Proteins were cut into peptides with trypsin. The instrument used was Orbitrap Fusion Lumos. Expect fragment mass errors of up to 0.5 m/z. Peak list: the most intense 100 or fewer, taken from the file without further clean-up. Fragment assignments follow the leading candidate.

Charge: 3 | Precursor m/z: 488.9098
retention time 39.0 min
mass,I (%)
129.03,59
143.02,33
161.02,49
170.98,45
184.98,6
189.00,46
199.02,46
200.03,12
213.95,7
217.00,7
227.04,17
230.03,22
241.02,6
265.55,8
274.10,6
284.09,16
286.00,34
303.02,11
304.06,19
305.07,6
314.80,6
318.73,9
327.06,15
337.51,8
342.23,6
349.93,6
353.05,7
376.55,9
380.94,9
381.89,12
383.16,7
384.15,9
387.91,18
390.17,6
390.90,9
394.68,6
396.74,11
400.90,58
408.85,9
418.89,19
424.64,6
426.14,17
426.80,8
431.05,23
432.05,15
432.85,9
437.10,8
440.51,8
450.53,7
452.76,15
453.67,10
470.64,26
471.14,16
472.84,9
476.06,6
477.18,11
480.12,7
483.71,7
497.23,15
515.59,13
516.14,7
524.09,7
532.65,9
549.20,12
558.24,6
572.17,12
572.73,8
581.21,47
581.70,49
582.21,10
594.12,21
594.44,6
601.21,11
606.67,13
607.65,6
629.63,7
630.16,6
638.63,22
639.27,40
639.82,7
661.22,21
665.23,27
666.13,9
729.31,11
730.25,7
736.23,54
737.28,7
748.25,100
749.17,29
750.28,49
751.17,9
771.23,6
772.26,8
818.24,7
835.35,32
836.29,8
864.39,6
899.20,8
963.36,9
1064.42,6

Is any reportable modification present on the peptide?
Yes, as follows: oxidation on M11.

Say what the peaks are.
y1-18	129.03
a2	161.02
b2-18	170.98
b2	189.00
y2	284.09
b3-18	286.00
b3	304.06
b4-18	383.16
b8^2+	400.90
y3	431.05
y9^2+	532.65
y10^2+	581.70
y4	594.12
b6	630.16
y11^2+	639.27
y5	665.23
y5 13C	666.13
b7	729.31
y6	736.23
y6 13C	737.28
y7	835.35
y7 13C	836.29
y8	963.36
y9	1064.42

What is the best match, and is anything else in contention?
STDPTKVAAYM[+15.9949]HK
Conf.: 0.99
Other possibilities: -

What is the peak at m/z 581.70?
m/z 581.70 is y10^2+: the last 10 residues (PTKVAAYMHK), charge 2+.

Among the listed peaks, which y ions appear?
y2, y3, y4, y5, y6, y7, y8, y9, y10 and y11.